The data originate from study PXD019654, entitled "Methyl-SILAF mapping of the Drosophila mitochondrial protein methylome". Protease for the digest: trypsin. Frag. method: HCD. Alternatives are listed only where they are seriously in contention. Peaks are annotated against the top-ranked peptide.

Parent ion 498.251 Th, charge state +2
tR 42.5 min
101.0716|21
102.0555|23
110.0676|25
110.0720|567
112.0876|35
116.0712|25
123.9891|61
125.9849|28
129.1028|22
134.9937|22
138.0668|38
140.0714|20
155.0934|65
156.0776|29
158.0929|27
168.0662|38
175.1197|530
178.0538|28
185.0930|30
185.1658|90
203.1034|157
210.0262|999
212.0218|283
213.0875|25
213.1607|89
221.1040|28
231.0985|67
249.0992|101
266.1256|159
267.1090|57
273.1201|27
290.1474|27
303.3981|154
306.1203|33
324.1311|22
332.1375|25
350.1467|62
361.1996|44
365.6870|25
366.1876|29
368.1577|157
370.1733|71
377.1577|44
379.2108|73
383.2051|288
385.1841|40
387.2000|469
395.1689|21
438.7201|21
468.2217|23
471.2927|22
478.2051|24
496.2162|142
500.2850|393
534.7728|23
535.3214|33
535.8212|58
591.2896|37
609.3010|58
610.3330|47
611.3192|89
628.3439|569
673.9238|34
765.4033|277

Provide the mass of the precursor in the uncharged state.
By the relation M = (m/z − 1.00728) × 2, M is 994.487 Da.

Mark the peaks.
* 175.12 = y1+ +R
* 290.15 = y2+ +D
* 387.20 = y3+ +P
* 500.29 = y4+ +I
* 628.34 = y5+ +Q
* 765.40 = y6+ +H
* 383.21 = y6++
* 231.10 = b2+ +TE
* 368.16 = b3+ +H
* 496.22 = b4+ +Q
* 609.30 = b5+ +I
* 158.09 = y1-NH3+
* 273.12 = y2-NH3+
* 370.17 = y3-NH3+
* 610.33 = y5-H2O+
* 611.32 = y5-NH3+
* 438.72 = y7-H2O++
* 213.09 = b2-H2O+
* 350.15 = b3-H2O+
* 478.21 = b4-H2O+
* 591.29 = b5-H2O+
* 203.10 = a2+
* 468.22 = a4+
* 249.10 = int EH-H2O
* 266.13 = int HQ
* 267.11 = int EH
* 377.16 = int EHQ-H2O
* 379.21 = int HQI
* 395.17 = int EHQ
* 101.07 = imm(Q)
* 102.06 = imm(E)
* 110.07 = imm(H)
* 112.09 = imm(R-NH3)

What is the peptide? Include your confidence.
TEHQIPDR (prob. 0.99)

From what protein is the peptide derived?
Glutamate dehydrogenase, mitochondrial (Gdh, P54385), residues 38 to 45.

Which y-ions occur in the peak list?
y1, y2, y3, y4, y5 and y6.

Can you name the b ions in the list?
b2, b3, b4 and b5.

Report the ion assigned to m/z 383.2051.
m/z 383.2051 is y6++: the last 6 residues (HQIPDR), charge 2+.